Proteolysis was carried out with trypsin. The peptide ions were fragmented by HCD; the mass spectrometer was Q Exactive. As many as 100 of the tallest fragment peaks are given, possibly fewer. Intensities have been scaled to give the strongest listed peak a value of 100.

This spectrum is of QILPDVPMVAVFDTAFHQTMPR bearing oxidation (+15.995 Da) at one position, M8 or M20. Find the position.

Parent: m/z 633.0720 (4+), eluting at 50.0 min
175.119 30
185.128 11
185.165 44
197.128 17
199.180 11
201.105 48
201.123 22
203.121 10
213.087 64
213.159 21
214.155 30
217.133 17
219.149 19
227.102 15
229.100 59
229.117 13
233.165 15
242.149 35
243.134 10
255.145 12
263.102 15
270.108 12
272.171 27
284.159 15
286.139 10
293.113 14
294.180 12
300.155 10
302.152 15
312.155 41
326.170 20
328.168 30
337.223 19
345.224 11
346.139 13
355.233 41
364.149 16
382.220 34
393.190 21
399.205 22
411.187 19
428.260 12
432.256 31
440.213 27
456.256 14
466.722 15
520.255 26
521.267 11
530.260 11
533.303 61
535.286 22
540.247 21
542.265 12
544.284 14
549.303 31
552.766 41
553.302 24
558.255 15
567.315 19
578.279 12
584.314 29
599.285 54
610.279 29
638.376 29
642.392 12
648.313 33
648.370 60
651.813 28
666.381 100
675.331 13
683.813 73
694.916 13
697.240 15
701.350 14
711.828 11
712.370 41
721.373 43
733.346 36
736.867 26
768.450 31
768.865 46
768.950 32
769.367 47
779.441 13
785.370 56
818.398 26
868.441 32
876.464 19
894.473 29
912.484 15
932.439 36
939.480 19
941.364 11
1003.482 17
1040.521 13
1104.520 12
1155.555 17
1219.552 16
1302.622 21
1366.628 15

The observation of y11²⁺ at 683.813, y13²⁺ at 768.865 and y6 at 785.370 is consistent with M20 and inconsistent with M8. The modification is on M20: QILPDVPMVAVFDTAFHQTM(+15.99)PR.

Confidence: 99%
Peaks accounted for: 175.119 -> y1 | 214.155 -> a2 | 242.149 -> b2 | 255.145 -> y2-NH3 | 272.171 -> y2 | 302.152 -> internal-MVA | 312.155 -> internal-PDV | 326.170 -> internal-LPD | 328.168 -> internal-VPM | 337.223 -> b3-H2O | 346.139 -> internal-FDT-H2O | 355.233 -> b3 | 364.149 -> internal-FDT | 393.190 -> y6²⁺ | 399.205 -> internal-PMVA | 456.256 -> y4-CH4SO | 466.722 -> y7²⁺ | 520.255 -> y4 | 540.247 -> internal-PDVPM | 549.303 -> b5-H2O | 552.766 -> y9²⁺ | 567.315 -> b5 | 578.279 -> y10-CH4SO²⁺ | 584.314 -> y5-CH4SO | 610.279 -> y10²⁺ | 648.313 -> y5 | 648.370 -> b6-H2O | 651.813 -> y11-CH4SO²⁺ | 666.381 -> b6 | 683.813 -> y11²⁺ | 701.350 -> y12-CH4SO²⁺ | 721.373 -> y6-CH4SO | 733.346 -> y12²⁺ | 736.867 -> y13-CH4SO²⁺ | 768.865 -> y13²⁺ | 769.367 -> y13²⁺+i | 785.370 -> y6 | 818.398 -> y14²⁺ | 868.441 -> y7-CH4SO | 876.464 -> b8-H2O | 894.473 -> b8 | 932.439 -> y7 | 939.480 -> y8-CH4SO | 1003.482 -> y8 | 1040.521 -> y9-CH4SO | 1104.520 -> y9 | 1155.555 -> y10-CH4SO | 1219.552 -> y10 | 1302.622 -> y11-CH4SO | 1366.628 -> y11